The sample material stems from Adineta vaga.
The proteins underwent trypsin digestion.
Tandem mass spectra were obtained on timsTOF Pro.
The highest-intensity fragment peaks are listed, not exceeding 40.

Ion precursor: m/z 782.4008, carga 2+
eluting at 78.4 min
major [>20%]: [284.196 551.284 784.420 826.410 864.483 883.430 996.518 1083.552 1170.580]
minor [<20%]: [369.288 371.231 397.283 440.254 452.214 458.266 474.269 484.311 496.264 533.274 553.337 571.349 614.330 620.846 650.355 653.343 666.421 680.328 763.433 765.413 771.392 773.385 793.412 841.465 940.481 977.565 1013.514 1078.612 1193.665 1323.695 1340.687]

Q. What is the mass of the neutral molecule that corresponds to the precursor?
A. Computed: 1562.787 Da. Method: (m/z − 1.00728) × 2.

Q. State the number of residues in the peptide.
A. Peptide length = 13 residues.

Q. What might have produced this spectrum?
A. (-17.03)-QPDKVELFQFMAK (99%)

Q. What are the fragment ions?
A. 452.214 -> b4, 496.264 -> y4, 533.274 -> b5-H2O, 551.284 -> b5, 620.846 -> y10++, 680.328 -> b6, 765.413 -> a7, 771.392 -> y6, 773.385 -> p-H2O++, 793.412 -> b7, 940.481 -> b8, 1013.514 -> y8

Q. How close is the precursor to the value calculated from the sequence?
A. Computed m/z 782.3974, giving +4.3 ppm error.

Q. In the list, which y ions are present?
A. y4, y6, y8 and y10.

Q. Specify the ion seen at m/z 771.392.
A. The peak at m/z 771.392 belongs to y6, i.e. the last 6 residues (FQFMAK), charge 1+.

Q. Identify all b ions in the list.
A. b4, b5, b6, b7 and b8.